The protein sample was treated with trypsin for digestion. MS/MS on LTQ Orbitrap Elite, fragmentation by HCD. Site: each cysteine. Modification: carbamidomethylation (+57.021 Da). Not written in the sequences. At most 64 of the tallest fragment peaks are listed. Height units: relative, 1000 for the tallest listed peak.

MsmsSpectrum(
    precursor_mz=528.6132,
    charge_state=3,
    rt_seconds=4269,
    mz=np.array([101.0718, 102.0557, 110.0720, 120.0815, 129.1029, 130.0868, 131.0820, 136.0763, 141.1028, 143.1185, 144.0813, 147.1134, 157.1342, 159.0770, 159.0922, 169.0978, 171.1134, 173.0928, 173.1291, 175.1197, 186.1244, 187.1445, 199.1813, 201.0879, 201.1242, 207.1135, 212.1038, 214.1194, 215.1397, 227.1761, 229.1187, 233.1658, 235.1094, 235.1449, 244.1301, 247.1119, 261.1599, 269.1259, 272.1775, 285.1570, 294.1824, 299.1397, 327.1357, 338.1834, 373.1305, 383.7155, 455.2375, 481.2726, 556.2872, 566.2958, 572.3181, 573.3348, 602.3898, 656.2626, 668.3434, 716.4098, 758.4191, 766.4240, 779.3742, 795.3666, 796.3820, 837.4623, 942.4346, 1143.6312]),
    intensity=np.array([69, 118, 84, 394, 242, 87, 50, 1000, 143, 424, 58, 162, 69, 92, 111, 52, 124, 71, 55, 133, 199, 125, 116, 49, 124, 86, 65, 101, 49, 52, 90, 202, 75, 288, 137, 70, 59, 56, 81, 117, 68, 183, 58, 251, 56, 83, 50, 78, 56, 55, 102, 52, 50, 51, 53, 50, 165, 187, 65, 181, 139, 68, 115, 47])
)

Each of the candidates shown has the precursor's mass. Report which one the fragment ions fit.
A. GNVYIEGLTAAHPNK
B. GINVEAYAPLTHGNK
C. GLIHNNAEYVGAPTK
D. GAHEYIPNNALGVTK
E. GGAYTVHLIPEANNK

B, sequence GINVEAYAPLTHGNK.

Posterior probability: 0.99
Fragment ions: 147.1134 -> y1; 261.1599 -> y2; 131.0820 -> y2++; 455.2375 -> y4; 556.2872 -> y5; 766.4240 -> y7; 383.7155 -> y7++; 837.4623 -> y8; 171.1134 -> b2; 285.1570 -> b3; 129.1029 -> y1-H2O; 130.0868 -> y1-NH3; 244.1301 -> y2-NH3; 566.2958 -> b6-H2O; 143.1185 -> a2; 102.0557 -> imm. E; 110.0720 -> imm. H; 136.0763 -> imm. Y